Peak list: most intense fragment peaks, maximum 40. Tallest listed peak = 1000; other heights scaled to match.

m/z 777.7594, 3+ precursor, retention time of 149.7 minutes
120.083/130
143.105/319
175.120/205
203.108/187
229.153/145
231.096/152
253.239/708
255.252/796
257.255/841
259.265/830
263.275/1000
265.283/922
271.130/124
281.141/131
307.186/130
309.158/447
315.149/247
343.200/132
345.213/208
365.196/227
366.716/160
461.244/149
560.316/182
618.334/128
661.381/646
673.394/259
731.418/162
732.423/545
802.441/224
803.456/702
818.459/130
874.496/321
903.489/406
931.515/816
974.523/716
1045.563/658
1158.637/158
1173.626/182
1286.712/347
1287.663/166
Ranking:
#1 [+304.2071]-LNEAAAGLNQAATELVQASR 0.99
Calculated mass: 2330.2515 Da
Intensity explained: 46%
Bonds covered: 15 of 19
Species: Cricetulus griseus
Explained peaks:
ion	m/z
y1	175.120
internal TE	231.096
y4	461.244
y5	560.316
b3	661.381
y6	673.394
b4	732.423
y7	802.441
b5	803.456
b6	874.496
y8	903.489
b7	931.515
y9	974.523
y10	1045.563
b9	1158.637
y11	1173.626
b10	1286.712
y12	1287.663

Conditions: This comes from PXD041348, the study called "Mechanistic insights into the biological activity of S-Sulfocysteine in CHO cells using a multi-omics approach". The sample is from Cricetulus griseus. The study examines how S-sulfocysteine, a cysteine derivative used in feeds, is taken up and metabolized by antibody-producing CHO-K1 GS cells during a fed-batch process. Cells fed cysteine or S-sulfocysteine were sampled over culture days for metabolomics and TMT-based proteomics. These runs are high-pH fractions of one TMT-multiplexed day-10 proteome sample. Sample conditions: run type: fraction series; strain: CHO-K1 GS; material: cells; extract: tryptic peptides, high pH reversed-phase fraction; fraction: fraction 3. Digestion of the proteins employed trypsin. The experiment used timsTOF Pro as its mass spectrometer.